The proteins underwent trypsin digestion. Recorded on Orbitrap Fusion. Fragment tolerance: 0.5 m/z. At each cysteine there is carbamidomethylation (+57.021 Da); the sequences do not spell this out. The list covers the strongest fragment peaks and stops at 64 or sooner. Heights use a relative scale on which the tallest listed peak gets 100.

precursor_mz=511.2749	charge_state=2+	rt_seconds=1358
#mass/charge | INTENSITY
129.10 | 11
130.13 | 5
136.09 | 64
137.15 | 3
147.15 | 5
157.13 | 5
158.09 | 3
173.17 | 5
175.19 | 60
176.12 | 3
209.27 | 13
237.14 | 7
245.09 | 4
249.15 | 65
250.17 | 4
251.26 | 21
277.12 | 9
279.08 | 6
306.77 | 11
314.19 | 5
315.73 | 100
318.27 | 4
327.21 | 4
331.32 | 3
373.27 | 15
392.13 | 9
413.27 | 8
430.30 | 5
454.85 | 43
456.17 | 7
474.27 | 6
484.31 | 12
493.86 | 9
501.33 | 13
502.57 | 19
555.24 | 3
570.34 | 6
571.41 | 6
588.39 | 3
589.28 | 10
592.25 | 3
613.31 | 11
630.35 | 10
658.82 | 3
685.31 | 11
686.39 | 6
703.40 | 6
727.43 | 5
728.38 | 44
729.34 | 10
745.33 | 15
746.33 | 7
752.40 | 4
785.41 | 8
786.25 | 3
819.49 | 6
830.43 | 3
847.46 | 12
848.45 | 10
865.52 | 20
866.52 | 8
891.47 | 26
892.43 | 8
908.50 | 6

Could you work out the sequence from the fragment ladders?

A precursor at m/z 511.2749 with charge 2+ means a neutral mass of 1020.535 Da.

Take water plus a proton (19.018) as the start and read the y series from the C-terminus:
y1 175.19: +156.17 = R
y2 331.32: +156.13 = R
y3 430.30: +98.98 = V
y4 501.33: +71.03 = A
y5 630.35: +129.02 = E
y6 745.33: +114.98 = D
y7 908.50: +163.17 = Y
What is left from the last y ion to MH+: 113.04 = L/I

b ladder from the N-terminus, baseline proton = 1.007:
b2 277.12: +276.11 = possibly E + F, or E + M(+15.99), or L/I + Y
b3 392.13: +115.01 = D
b5 592.25: +200.12 = possibly A + E, or L/I + S, or T + V
b7 847.46: +255.21 = possibly R + V
Beyond the last b ion, up to the whole peptide (MH+, less water): 156.07 = R

This spectrum was matched to LYDEAVRR, which has a computed mass of 1020.535 Da. Note that the steps do not separate L from I.

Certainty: 99%
What each peak is:
y1 175.19
y2 331.32
y3 430.30
y4 501.33
y4^2+ 251.26
y5 630.35
y5^2+ 315.73
y6 745.33
y6^2+ 373.27
y7 908.50
y7^2+ 454.85
b2 277.12
b3 392.13
b5 592.25
b7 847.46
y1-H2O 157.13
y2-NH3 314.19
y3-NH3 413.27
y4-NH3 484.31
y5-NH3 613.31
y5-H2O^2+ 306.77
y6-H2O 727.43
y6-NH3 728.38
y7-NH3 891.47
b7-NH3 830.43
a2 249.15
precursor-H2O^2+ 502.57
imm(Y) 136.09
y6-NH3 13C 729.34
y6 13C 746.33
y7-NH3 13C 892.43